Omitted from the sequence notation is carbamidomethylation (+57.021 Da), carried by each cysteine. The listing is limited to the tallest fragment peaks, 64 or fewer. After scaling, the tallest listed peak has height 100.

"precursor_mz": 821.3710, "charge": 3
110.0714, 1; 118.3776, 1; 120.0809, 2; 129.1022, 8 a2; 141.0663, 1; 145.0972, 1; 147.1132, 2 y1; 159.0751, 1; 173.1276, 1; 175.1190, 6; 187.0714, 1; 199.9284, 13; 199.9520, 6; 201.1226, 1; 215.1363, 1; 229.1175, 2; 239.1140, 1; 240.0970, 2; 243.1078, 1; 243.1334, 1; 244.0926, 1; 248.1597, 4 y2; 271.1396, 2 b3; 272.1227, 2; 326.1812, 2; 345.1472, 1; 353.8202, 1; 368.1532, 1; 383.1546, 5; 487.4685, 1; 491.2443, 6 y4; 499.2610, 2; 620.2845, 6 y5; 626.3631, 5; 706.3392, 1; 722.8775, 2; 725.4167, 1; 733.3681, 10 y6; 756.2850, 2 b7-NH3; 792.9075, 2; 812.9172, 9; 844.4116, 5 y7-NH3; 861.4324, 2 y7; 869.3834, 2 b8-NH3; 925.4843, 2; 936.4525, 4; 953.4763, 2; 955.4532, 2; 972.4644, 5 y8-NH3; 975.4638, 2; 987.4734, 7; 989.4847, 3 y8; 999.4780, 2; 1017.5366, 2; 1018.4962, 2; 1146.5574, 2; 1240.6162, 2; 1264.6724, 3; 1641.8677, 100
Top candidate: VGNMQNELESNEQQQLENETK - 90%
Mods: none; Monoisotopic mass: 2461.1027 Da; Matched intensity: 22%; Bonds covered: 8 of 20; Protein's organism: Apis mellifera; Precursor neutral mass: 2461.091 Da; Order not fixed by the main ion series: V1-N3, M4-Q13, N18-E19

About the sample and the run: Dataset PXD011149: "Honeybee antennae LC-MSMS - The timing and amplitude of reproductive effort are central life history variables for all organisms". Source species: Apis mellifera. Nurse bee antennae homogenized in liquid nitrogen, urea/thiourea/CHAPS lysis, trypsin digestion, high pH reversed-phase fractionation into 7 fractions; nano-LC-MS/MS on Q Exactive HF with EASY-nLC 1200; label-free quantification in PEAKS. Digest: trypsin.